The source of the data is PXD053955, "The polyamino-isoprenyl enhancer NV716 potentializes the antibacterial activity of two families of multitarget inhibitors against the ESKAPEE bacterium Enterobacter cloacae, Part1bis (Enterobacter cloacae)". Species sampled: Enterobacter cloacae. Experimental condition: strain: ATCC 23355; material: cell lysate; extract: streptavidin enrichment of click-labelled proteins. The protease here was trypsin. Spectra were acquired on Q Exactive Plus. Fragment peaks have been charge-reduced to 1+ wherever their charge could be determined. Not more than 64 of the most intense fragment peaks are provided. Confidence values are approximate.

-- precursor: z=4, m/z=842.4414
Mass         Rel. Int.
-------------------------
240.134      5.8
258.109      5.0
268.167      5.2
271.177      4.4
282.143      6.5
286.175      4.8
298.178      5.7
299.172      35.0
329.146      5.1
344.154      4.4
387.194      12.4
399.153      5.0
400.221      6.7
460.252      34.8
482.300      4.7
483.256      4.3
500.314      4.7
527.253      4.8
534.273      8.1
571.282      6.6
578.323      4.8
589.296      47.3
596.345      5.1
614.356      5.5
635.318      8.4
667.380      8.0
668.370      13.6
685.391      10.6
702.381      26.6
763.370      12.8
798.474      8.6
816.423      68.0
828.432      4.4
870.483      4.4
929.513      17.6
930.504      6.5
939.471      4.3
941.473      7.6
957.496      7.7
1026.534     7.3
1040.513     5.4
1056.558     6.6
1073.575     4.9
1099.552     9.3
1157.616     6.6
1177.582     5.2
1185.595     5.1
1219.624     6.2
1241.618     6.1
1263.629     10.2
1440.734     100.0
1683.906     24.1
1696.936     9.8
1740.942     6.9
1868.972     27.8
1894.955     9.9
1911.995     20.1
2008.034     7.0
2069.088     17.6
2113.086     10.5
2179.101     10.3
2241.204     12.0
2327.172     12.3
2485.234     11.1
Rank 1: NALTTLALAQEESLGDKK[+43.0058]PADDLLNLEGLDR (45%); or NALTTLALAQEESLGDK[+43.0058]KPADDLLNLEGLDR (40%)
The fragments leave the site open.
What each peak is (top candidate): 258.11 int QE | 268.17 int ALT-H2O | 271.18 a(3) | 282.14 b(3)-NH3 | 286.18 int ALT | 299.17 b(3) | 329.15 int AQE | 399.15 int PADD | 400.22 b(4) | 460.25 y(4) | 483.26 b(5)-H2O | 571.28 y(5)-H2O | 589.30 y(5) | 596.35 b(6)-H2O | 614.36 b(6) | 667.38 b(7)-H2O | 668.37 b(7)-NH3 | 685.39 b(7) | 702.38 y(6) | 798.47 b(8) | 816.42 y(7) | 870.48 y(15)²⁺ | 929.51 y(8) | 1026.53 b(29)³⁺ | 1056.56 y(19)²⁺ | 1157.62 y(10) | 1185.60 y(21)²⁺ | 1219.62 b(23)²⁺ | 1440.73 y(13) | 1894.96 y(17)-NH3 | 1912.00 y(17) | 2008.03 y(18)-NH3